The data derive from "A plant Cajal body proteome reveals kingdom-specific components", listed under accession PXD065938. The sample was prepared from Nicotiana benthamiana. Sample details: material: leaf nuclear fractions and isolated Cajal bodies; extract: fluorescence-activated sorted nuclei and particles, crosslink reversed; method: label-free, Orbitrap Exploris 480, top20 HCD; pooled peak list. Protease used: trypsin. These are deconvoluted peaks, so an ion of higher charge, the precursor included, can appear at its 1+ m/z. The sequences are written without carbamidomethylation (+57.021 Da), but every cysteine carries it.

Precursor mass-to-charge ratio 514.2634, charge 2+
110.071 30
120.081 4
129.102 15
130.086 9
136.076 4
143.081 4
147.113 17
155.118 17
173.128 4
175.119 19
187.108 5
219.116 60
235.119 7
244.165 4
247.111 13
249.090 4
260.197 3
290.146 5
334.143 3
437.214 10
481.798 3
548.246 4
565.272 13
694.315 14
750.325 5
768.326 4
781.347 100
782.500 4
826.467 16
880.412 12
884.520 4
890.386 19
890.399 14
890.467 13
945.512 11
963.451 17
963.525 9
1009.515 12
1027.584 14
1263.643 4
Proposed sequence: HPM(ox)DLGTIK - near certain
Mass error: -4.4 ppm; Explained intensity: 24%; Bonds covered: 6 of 8; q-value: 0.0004; Precursor neutral mass: 1026.512 Da
Peak identities: 110.071 is immonium H, 129.102 is y1-H2O+, 130.086 is y1-NH3+, 147.113 is y1+, 235.119 is b2+, 249.090 is b4++, 260.197 is y2+, 334.143 is b6++, 750.325 is b7-H2O+, 768.326 is b7+, 826.467 is y8-CH4SO+, 890.467 is y8+